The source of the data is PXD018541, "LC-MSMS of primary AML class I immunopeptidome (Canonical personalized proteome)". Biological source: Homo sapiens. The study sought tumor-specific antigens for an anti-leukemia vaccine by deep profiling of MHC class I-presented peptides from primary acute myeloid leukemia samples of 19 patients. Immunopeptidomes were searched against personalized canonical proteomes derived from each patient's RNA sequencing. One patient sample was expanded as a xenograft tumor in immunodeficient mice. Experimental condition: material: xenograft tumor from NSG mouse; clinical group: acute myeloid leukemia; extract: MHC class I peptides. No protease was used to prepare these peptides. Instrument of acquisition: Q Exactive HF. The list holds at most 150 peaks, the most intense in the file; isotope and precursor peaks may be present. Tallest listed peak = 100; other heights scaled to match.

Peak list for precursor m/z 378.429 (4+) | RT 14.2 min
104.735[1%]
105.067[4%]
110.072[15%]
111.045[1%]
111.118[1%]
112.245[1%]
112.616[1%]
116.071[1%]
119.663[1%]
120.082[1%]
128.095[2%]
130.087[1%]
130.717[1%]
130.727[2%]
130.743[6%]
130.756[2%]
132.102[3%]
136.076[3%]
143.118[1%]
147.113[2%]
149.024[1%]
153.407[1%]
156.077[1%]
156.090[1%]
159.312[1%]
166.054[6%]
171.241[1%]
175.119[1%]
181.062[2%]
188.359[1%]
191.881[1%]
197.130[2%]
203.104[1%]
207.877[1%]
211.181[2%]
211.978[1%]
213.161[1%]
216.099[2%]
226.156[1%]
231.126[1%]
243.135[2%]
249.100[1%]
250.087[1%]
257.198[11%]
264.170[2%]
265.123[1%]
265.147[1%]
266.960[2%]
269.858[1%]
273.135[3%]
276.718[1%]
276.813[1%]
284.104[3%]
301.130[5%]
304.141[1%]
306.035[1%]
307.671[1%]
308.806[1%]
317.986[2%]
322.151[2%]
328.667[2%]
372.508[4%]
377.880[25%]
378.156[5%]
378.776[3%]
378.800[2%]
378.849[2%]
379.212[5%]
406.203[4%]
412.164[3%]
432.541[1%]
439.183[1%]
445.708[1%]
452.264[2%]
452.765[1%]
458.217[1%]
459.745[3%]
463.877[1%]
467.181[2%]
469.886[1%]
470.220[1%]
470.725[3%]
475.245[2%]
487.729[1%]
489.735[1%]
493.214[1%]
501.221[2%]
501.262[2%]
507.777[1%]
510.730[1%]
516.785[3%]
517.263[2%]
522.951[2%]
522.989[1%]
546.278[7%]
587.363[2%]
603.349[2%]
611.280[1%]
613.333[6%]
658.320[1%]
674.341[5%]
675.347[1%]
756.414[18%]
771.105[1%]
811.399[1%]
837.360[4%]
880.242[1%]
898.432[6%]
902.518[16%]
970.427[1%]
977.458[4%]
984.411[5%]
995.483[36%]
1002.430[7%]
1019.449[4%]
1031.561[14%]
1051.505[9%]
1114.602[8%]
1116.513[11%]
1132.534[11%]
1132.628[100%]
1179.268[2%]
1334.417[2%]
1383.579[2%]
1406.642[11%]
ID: SQYHPSHQAHRY
ID confidence: very high, 99%
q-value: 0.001; Source protein: Cyclin-dependent kinase 19 (CDK19, Q9BWU1); Species: Homo sapiens; Precursor neutral mass: 1509.687 Da
Assignments: {"475.245": "y3", "546.278": "y4", "674.341": "y5", "811.399": "y6", "406.203": "y6^2", "898.432": "y7", "995.483": "y8", "1132.534": "y9", "432.541": "y10^3", "216.099": "b2", "837.360": "b7", "458.217": "y3-17", "977.458": "y8-18", "489.735": "y8-17^2", "1406.642": "y11-17", "1019.449": "b9-17", "304.141": "internal HPS-18", "322.151": "internal HPS", "110.072": "immonium H", "136.076": "immonium Y", "675.347": "y5+i"}